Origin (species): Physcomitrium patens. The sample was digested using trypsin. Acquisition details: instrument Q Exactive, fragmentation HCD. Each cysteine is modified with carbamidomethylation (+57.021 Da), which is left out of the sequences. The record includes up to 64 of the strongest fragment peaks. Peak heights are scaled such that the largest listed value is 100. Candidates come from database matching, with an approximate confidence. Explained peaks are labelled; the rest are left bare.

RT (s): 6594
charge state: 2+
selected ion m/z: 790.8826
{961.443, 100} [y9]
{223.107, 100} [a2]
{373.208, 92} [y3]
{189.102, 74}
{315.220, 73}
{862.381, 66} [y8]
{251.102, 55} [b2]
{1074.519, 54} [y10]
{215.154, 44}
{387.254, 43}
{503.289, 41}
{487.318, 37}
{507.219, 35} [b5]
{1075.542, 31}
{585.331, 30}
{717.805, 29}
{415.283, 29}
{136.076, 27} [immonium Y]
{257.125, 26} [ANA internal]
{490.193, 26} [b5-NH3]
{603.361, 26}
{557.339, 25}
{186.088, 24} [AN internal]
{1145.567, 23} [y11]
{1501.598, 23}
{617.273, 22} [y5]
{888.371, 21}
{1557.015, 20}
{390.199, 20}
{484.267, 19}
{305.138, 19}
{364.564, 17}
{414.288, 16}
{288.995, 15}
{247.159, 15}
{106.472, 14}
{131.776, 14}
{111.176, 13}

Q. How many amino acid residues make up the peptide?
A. It contains 15 residues.

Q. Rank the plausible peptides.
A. SYANAIVSSAEDPEK (90%)

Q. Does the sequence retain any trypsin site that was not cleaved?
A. No, none.

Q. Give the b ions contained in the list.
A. b2 and b5.